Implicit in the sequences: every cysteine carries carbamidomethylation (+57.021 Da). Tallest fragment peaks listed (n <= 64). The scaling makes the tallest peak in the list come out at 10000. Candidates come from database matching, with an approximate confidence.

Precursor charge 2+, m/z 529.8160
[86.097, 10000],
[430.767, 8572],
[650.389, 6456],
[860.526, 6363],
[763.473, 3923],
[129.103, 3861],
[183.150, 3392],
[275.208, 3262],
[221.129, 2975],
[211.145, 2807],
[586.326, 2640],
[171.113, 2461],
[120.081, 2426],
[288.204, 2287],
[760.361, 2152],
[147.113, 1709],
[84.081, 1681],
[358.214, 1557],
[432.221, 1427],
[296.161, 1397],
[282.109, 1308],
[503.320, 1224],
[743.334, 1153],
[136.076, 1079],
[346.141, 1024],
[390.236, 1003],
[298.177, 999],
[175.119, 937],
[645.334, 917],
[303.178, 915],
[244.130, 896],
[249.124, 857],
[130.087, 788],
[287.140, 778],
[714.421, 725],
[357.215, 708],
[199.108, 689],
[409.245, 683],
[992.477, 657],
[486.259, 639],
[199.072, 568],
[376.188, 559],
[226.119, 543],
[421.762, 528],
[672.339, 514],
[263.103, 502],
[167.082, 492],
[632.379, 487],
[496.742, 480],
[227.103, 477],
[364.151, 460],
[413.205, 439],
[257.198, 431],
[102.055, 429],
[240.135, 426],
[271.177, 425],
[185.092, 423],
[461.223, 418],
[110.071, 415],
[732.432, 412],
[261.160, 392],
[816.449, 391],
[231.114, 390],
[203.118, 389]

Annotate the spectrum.
  147.113 y1 +K
  650.389 y5
  763.473 y6 +L
  860.526 y7 +P
  430.767 y7++
  129.103 y1-H2O
  130.087 y1-NH3
  357.215 y3-H2O
  632.379 y5-H2O
  421.762 y7-H2O++
  183.150 int. PL-CO
  211.145 int. PL
  263.103 int. FD
  376.188 int. FDL
  714.421 int. PLKFDL
  84.081 immonium K-NH3
  86.097 immonium L/I
  120.081 immonium F

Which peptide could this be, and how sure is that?
(+42.01)-RPLKFDLK - 85%